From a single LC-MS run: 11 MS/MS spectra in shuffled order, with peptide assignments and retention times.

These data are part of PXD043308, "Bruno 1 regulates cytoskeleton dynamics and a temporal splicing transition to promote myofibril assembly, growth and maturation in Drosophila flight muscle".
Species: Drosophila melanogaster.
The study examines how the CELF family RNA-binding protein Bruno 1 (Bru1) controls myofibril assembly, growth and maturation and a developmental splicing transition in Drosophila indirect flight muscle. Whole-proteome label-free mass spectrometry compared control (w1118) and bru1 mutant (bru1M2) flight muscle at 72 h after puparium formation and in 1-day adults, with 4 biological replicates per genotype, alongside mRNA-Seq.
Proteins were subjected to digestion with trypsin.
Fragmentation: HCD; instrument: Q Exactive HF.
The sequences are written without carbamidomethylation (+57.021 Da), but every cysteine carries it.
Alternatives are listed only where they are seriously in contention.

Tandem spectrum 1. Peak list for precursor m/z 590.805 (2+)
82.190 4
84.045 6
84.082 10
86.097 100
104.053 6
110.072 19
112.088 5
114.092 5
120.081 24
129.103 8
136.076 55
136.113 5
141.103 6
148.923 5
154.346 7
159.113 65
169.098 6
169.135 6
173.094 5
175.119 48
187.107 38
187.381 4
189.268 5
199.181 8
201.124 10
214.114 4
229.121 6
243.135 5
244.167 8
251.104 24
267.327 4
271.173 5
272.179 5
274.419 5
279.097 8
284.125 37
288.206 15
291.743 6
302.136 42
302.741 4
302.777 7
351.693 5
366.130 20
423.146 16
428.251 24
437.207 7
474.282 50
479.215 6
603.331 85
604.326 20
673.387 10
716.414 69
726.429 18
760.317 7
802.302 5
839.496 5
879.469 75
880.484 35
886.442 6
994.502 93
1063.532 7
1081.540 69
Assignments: imm L/I 86.097, y7 994.502, y4 603.331, y6 879.469, y8 1081.540, y5 716.414, a2 159.113, imm Y 136.076, y3 474.282, y1 175.119, b3 302.136, b2 187.107, b3-H2O 284.125, int DY-CO 251.104, int SDY 366.130, y2 288.206, int DY 279.097, y8-H2O 1063.532, int SDYL 479.215, b2-H2O 169.098, imm E-H2O 84.045, imm R-NH3 112.088, y2-NH3 271.173, int LE 243.135
Candidates:
- VSDYLEWIR (99%)
tR = 62.6 min

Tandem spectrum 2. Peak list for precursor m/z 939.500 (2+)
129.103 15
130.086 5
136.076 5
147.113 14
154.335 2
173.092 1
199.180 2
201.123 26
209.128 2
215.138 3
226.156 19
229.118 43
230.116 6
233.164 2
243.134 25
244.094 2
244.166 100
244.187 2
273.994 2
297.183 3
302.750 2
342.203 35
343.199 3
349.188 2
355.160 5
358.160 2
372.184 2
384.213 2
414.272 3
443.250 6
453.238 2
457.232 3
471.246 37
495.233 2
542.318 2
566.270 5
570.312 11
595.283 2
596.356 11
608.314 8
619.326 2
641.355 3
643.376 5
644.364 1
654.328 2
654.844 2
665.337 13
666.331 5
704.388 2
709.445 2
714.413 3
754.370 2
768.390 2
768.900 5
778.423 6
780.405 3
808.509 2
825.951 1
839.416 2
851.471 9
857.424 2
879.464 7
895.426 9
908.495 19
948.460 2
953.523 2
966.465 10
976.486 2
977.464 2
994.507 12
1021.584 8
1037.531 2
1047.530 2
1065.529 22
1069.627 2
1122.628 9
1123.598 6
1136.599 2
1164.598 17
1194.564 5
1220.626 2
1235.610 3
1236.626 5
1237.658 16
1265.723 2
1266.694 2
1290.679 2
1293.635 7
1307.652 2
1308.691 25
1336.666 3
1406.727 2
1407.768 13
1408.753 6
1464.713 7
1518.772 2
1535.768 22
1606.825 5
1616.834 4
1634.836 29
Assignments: y2 244.166, b2 229.118, b4 471.246, b3 342.203, b16 1634.836, a2 201.123, y13 1308.691, int LE 243.134, b15 1535.768, y9 908.495, y2-H2O 226.156, b11 1164.598, y12 1237.658, y1-H2O 129.103, y1 147.113, y14 1407.768, b5 570.312, y11 1122.628, y8 851.471, y10 1021.584, a4 443.250, int TQ 230.116, y15²⁺ 768.900, y1-NH3 130.086, y6 643.376, b16-H2O 1616.834, y4 414.272, y7 714.413, b13 1336.666, b6 641.355, int TL 215.138, a11 1136.599, b8 857.424, b8-H2O 839.416, y13²⁺ 654.844, y14²⁺ 704.388, y12-NH3 1220.626, b4-H2O 453.238, a5 542.318, y13-H2O 1290.679, b15²⁺ 768.390, y12²⁺ 619.326, int AT 173.092
Candidates:
- DLLEVADTLGHATQAVPK (99%)
tR = 67.7 min

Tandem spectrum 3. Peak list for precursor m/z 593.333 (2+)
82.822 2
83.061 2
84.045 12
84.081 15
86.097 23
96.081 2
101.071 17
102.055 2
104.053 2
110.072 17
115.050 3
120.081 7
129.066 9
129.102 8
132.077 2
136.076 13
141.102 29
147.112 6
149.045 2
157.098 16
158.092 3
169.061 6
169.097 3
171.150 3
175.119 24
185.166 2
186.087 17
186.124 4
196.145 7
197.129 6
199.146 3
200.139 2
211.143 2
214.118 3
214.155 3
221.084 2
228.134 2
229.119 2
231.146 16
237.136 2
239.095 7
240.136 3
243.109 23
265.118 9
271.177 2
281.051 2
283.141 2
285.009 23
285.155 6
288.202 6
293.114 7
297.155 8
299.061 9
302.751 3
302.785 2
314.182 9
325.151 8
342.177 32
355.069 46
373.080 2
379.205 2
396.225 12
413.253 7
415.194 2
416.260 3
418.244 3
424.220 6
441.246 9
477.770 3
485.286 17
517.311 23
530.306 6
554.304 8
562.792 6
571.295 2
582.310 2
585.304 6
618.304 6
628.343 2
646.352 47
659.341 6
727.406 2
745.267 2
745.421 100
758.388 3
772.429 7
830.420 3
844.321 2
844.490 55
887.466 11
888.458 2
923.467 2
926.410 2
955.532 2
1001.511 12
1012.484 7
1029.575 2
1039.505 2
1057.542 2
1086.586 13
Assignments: y6 745.421, y7 844.490, y5 646.352, b4 342.177, y1 175.119, imm L/I 86.097, int GGQ 243.109, y4 517.311, int GQ 186.087, imm Q 101.071, b2 157.098, y10 1086.586, imm E-H2O 84.045, a4 314.182, b5 441.246, a2 129.102, b4-NH3 325.151, a5 413.253, b5-NH3 424.220, y2 288.202, int GQV 285.155, a3 186.124, y1-NH3 158.092, y3 416.260, int VV-CO 171.150, b3 214.118, y8-H2O²⁺ 477.770, int GG 115.050, int VV 199.146, y9 1029.575, y2-NH3 271.177, y5-H2O 628.343, int QV 228.134, y8-NH3 955.532, imm E 102.055, y6-H2O 727.406, int VE 229.119, int QV-CO 200.139
Candidates:
- VGGQVVETQIR (99%)
tR = 39.1 min

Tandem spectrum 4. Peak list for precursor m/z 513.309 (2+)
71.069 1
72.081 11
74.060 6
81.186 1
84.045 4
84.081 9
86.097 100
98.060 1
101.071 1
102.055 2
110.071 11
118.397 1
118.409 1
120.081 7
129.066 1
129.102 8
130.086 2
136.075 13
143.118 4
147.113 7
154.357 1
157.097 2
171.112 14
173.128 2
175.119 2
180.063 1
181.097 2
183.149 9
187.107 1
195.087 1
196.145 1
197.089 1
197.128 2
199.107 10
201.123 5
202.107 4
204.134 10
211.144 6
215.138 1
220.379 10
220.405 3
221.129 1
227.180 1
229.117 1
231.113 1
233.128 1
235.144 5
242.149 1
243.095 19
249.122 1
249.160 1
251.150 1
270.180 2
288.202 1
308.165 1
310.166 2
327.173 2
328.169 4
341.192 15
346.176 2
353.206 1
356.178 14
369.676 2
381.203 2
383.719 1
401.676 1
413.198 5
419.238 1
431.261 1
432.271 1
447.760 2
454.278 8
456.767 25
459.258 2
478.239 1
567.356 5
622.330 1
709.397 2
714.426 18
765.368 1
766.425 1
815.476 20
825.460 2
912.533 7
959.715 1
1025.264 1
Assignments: imm L/I 86.097, y8²⁺ 456.767, y7 815.476, y6 714.426, y3 341.192, int PT-CO 171.112, imm H 110.071, y2 204.134, int PT 199.107, imm K-NH3 84.081, a2 183.149, y4 454.278, y1-H2O 129.102, imm F 120.081, y8 912.533, y1 147.113, b2 211.144, imm T 74.060, y5 567.356, int PTFILH 709.397, int PT-H2O 181.097, y1-NH3 130.086, b4 459.258, y8-H2O²⁺ 447.760, int PTF 346.176, int HG 195.087, int TF-CO 221.129, y2-NH3 187.107, int LH 251.150, int TF-H2O 231.113, int TF 249.122, a4 431.261
Candidates:
- IPTFILHGK (99%)
tR = 45.9 min

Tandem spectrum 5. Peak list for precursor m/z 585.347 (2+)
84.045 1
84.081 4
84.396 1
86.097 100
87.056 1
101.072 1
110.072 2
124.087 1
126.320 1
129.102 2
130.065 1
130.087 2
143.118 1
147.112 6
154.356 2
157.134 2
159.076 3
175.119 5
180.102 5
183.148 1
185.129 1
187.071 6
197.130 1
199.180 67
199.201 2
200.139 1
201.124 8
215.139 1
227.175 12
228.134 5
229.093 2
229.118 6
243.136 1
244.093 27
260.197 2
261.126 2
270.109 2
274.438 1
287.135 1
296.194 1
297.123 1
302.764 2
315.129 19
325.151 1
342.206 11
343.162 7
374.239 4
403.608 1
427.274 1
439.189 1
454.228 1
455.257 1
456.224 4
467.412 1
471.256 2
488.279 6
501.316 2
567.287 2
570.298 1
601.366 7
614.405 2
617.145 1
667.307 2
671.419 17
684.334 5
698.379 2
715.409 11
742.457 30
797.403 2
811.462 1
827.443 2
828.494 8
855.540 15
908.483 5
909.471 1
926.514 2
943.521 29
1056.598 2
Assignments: imm L/I 86.097, a2 199.180, y8 943.521, b2 227.175, y6 715.409, y7 828.494, int ID-CO 201.124, y5 601.366, int DLN 343.162, y4 488.279, int ID 229.118, y1 147.112, int LN 228.134, y3 374.239, imm K-NH3 84.081, y2 260.197, int NN 229.093, y1-NH3 130.087, y9 1056.598, y1-H2O 129.102, y4-NH3 471.256, y6-NH3 698.379, int LNLN 455.257, y7-NH3 811.462, int LN-CO 200.139, imm N 87.056
Candidates:
- LIDLNLNNIK (99%)
tR = 58.2 min

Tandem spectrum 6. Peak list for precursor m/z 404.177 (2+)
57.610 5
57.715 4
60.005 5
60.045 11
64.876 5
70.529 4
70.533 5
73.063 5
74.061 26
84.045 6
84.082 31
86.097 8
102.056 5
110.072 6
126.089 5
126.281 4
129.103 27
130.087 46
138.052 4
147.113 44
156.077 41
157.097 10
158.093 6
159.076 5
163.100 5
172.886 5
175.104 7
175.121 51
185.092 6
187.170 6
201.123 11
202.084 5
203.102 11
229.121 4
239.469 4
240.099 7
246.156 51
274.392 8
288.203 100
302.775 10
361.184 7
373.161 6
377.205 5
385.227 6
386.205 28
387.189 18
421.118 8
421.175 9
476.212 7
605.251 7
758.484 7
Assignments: y1 175.121, y2 246.156, a1 74.061, b2 203.102, y5 605.251, a2 175.104, y4 476.212, y3 361.184, imm E-H2O 84.045, b2-H2O 185.092, y1-NH3 158.093, imm E 102.056
Candidates:
- TTEDDAR (99%)
tR = 14.6 min

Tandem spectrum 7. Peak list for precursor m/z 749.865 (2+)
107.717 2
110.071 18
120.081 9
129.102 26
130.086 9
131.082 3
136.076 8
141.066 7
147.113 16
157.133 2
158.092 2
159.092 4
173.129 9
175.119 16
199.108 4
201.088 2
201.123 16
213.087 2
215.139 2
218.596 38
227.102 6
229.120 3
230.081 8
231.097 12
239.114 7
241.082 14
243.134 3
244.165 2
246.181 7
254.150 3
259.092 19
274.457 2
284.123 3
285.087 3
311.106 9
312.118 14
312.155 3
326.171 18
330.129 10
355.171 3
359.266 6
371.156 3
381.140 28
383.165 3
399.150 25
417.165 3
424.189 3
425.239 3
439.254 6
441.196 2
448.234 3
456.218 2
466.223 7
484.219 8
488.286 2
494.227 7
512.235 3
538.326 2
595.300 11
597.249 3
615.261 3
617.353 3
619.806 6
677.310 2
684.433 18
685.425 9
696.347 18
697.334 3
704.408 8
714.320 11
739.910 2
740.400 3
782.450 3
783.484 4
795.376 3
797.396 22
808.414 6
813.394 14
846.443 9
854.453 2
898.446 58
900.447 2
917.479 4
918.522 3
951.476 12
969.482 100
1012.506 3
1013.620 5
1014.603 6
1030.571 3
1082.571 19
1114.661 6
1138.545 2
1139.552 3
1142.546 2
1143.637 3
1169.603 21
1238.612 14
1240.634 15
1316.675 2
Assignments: y8 969.482, y7 898.446, b4-H2O 399.150, y6 797.396, y10 1169.603, b2 259.092, y9 1082.571, y5 696.347, y1 175.119, int SI 201.123, y11 1240.634, b3-H2O 312.118, b2-H2O 241.082, a2 231.097, y8-H2O 951.476, y4 595.300, b3 330.129, int SI-CO 173.129, imm F 120.081, y3 448.234, b4 417.165, b5-H2O 512.235, int EA 201.088, y1-NH3 158.092
Candidates:
- EEASIATTTFCLR (99%)
tR = 54.7 min

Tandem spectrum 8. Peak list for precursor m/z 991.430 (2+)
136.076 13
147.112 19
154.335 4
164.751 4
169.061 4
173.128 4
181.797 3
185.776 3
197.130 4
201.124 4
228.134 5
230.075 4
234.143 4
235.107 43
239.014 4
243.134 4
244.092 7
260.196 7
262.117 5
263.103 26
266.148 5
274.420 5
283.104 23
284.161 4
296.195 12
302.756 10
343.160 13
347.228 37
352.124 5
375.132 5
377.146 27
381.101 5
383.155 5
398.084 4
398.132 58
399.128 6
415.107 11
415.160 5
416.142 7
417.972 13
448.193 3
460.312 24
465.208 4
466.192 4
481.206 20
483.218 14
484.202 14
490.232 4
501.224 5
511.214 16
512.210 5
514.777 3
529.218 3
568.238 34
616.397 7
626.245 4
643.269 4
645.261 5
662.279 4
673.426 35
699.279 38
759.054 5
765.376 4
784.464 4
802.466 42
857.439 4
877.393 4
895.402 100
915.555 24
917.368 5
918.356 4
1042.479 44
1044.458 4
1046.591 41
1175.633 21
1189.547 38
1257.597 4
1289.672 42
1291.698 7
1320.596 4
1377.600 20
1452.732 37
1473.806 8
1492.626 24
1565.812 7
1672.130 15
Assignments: y8 895.402, y9 1042.479, a2 235.107, y6 699.279, y10 1189.547, y5 568.238, b3 377.146, b2 263.103, y13 1492.626, y12 1377.600, y4 481.206, y1 147.112, int NLD 343.160, b6-NH3 645.261, y11 1320.596, y8-H2O 877.393, b4 490.232, y2 234.143, b6 662.279
Candidates:
- DFNLDGMFFPVMSCSSK (99%)
Probable second peptide in the scan: EGNDLYNEMIEGGVISLK, 2+, precursor 990.98. Ions: y2 260.196, y3 347.228, b4 416.142, y4 460.312, y7 673.426, y8 802.466, y9 915.555, y10 1046.591, y11 1175.633, y12 1289.672, y13 1452.732
tR = 80.1 min

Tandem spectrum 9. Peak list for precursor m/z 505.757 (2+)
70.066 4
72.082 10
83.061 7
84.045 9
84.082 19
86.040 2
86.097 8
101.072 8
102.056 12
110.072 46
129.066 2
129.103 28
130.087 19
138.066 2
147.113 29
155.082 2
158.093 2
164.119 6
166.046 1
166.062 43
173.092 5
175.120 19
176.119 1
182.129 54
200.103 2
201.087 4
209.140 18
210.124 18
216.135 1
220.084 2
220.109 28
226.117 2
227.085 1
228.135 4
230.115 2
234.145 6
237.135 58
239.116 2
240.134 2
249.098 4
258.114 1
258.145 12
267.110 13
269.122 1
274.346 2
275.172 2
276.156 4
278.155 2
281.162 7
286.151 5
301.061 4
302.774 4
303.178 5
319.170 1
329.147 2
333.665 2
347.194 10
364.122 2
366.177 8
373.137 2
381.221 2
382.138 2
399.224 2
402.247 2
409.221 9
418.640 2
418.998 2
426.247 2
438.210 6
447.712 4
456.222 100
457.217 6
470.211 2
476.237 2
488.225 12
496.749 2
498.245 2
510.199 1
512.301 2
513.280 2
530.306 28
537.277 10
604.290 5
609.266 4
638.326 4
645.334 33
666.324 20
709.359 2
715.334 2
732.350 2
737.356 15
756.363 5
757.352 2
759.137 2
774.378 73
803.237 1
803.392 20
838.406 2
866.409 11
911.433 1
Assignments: y7²⁺ 456.222, y6 774.378, b2 237.135, imm H 110.072, y5 645.334, y4 530.306, y1 175.120, a2 209.140, int HE 267.110, imm E 102.056, imm V 72.082, imm E-H2O 84.045, b3 366.177, imm Q 101.072, y6-H2O 756.363, y2-NH3 286.151, y2 303.178, b5 609.266, int HE-H2O 249.098, y7-NH3²⁺ 447.712, int QV 228.135, y3 402.247, int HE-CO 239.116, int HED 382.138, y6-NH3 757.352, precursor-H2O²⁺ 496.749, y1-NH3 158.093, y4-NH3 513.280, int EDQ 373.137, int HEDQ 510.199, y7 911.433
Candidates:
- VHEDQVQR (99%)
tR = 16.8 min

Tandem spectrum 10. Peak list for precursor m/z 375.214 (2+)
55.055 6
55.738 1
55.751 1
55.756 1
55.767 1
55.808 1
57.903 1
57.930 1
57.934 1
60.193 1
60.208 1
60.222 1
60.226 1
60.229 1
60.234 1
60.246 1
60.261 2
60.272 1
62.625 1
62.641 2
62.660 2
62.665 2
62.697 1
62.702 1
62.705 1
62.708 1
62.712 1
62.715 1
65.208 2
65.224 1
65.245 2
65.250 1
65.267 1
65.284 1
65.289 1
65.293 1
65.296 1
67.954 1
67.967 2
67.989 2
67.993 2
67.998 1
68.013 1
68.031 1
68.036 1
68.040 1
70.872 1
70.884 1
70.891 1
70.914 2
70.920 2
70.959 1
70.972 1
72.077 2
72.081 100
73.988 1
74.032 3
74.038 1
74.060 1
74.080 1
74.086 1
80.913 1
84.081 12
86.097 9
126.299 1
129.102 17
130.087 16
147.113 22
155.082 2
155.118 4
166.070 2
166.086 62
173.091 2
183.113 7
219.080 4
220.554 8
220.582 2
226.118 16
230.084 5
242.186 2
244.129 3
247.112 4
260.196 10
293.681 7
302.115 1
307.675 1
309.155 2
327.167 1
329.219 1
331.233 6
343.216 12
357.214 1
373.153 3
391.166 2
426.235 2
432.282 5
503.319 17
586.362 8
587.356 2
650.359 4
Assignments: imm V 72.081, y1 147.113, y1-H2O 129.102, y5 503.319, int ATA-H2O 226.118, y1-NH3 130.087, imm K-NH3 84.081, precursor-CH4SO²⁺ 343.216, y2 260.196, imm L/I 86.097, b2-CH4SO 183.113, y3 331.233, y4 432.282, b2 247.112, int M[+15.9949]A 219.080, y6 650.359, int ATA 244.129, int M[+15.9949]ATA 391.166, b5-CH4SO 426.235, int AT 173.091, int AT-H2O 155.082, y2-H2O 242.186, int ATAL 357.214, imm T 74.060
Candidates:
- VM[+15.9949]ATALK (99%)
tR = 20.7 min

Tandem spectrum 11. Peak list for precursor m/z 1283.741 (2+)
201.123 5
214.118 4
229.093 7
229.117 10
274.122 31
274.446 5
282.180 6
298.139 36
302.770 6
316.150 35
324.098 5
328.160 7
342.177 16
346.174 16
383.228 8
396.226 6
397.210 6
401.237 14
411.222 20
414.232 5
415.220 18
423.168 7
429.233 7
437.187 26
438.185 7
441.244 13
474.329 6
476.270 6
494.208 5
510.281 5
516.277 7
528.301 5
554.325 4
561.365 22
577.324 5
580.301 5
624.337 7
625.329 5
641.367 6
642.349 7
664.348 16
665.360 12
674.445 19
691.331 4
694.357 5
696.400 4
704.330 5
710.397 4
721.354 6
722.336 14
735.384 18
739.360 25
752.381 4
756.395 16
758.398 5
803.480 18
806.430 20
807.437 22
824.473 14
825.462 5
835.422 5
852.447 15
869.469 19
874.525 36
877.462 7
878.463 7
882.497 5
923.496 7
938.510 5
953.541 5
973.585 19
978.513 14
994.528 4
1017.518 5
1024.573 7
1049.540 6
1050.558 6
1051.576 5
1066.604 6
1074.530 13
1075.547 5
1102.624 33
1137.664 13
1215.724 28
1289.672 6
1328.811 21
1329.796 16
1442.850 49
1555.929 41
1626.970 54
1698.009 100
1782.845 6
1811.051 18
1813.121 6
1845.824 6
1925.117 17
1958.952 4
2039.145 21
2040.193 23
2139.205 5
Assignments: y16 1698.009, y15 1626.970, y13 1442.850, y14 1555.929, y8 874.525, b3-H2O 298.139, b3 316.150, y10 1102.624, y11 1215.724, b7-NH3 739.360, y5 561.365, y12 1328.811, y19 2039.145, b4-H2O 411.222, y6 674.445, y9 973.585, b8 869.469, y7 803.480, int DSIV 415.220, y18 1925.117, int NNI 342.177, b7 756.395, b8-NH3 852.447, a4 401.237, int IVNN 441.244, b2 229.117, int VNN 328.160, b6-H2O 624.337, b6 642.349, b4 429.233, int NN 229.093, b9-NH3 923.496, y4 474.329, b5 528.301, b6-NH3 625.329, int SIVN 414.232, a2 201.123, b10-NH3 994.528, int VN 214.118
Candidates:
- LDSIVNNIAALNLLEVAELSTLLK (99%)
Probable second peptide in the scan: LCYVALDFEQEM[+15.9949]ATAAASTSLEK, 2+, precursor 1282.60. Ions: b2 274.122, b3 437.187, y4 476.270, y6 664.348, y7 735.384, y8 806.430, y9 877.462, y10 978.513, y11 1049.540
tR = 100.1 min